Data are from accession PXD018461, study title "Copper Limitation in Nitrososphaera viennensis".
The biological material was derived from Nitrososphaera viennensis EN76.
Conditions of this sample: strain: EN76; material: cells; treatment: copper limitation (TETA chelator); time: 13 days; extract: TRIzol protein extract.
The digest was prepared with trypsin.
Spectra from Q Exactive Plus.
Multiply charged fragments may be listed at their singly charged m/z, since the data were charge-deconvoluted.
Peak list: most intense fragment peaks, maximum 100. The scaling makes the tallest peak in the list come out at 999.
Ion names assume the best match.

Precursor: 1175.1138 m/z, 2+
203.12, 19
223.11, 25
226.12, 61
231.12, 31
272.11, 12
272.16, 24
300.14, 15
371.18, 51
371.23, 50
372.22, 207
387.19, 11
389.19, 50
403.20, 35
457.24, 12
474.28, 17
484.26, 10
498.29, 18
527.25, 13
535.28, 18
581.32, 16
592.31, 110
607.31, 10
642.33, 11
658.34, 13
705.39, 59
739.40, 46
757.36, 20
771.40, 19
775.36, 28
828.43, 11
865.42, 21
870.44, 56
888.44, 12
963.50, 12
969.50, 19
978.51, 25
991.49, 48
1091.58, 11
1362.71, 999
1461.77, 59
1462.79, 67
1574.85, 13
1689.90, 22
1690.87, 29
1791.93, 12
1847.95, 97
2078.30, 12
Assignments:
372.22 y(3)
535.28 y(4)
592.31 y(5)
705.39 y(6)
865.42 y(7)
978.51 y(8)
1091.58 y(9)
1362.71 y(12)
1461.77 y(13)
1574.85 y(14)
1689.90 y(15)
1847.95 y(17)
231.12 b(2)
389.19 b(4)
775.36 b(8)
888.44 b(9)
300.14 b(3)-H2O
371.18 b(4)-H2O
484.26 b(5)-H2O
642.33 b(7)-H2O
757.36 b(8)-H2O
870.44 b(9)-H2O
969.50 b(10)-H2O
203.12 a(2)
226.12 internal PQ
272.16 internal SAL
403.20 internal MSAL
498.29 internal PSSIL
Candidates:
1) VMSALGTDLVPSSILC[Carbamidomethyl]IGYPQK	confident
Formula: C104H173N25O32S2
Calculated mass: 2348.2120 Da
Precursor mass error: +0.4 ppm
Intensity explained: 83%
Backbone bonds with an ion: 14 of 21
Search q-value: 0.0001
Protein's organism: Nitrososphaera viennensis
Observed mass: 2348.213 Da
Order not shown by the fragments: V1-M2, S3-A4, G6-T7, P11-S13, P20-K22